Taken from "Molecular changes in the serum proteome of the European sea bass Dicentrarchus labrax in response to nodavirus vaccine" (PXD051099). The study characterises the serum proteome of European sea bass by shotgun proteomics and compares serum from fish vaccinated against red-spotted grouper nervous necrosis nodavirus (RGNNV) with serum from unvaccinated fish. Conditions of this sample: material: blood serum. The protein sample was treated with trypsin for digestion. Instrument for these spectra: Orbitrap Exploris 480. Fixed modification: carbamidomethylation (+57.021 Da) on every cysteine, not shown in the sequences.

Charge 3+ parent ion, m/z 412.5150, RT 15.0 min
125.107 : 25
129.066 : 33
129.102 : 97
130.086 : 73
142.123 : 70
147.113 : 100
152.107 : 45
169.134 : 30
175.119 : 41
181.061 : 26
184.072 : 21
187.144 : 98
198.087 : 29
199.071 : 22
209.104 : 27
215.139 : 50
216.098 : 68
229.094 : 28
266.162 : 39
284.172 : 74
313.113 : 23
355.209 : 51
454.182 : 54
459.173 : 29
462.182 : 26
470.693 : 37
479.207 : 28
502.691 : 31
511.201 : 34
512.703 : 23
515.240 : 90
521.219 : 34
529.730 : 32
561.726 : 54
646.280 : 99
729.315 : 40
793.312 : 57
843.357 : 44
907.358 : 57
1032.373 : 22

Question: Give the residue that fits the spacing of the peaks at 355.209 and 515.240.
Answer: The gap amounts to 160.031; the matching residue is cysteine (C) with carbamidomethylation at residue mass 160.031.

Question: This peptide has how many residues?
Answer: 10 residues long.

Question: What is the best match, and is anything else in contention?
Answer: LTNNM(ox)MCAHK, probability 95%

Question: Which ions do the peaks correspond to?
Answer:
y1-H2O	129.102
y1-NH3	130.086
y1	147.113
a2	187.144
internal TN-H2O	198.087
internal AH	209.104
b2	215.139
internal TN	216.098
internal NN	229.094
y2-H2O	266.162
y2	284.172
y3	355.209
y7++	454.182
y8-CH4SO++	479.207
y8-NH3++	502.691
y8++	511.201
y4	515.240
y9-CH4SO++	529.730
y9++	561.726
y5	646.280
y6-CH4SO	729.315
y6	793.312
y7-CH4SO	843.357
y7	907.358

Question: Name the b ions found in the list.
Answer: b2.

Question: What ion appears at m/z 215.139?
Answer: The identity of the m/z 215.139 peak is b2: the first 2 residues (LT), charge 1+.

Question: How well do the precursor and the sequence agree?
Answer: Theory gives m/z 412.5158; the error is then -2.0 ppm.

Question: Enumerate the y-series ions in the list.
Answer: y1, y2, y3, y4, y5, y6, y7, y8 and y9.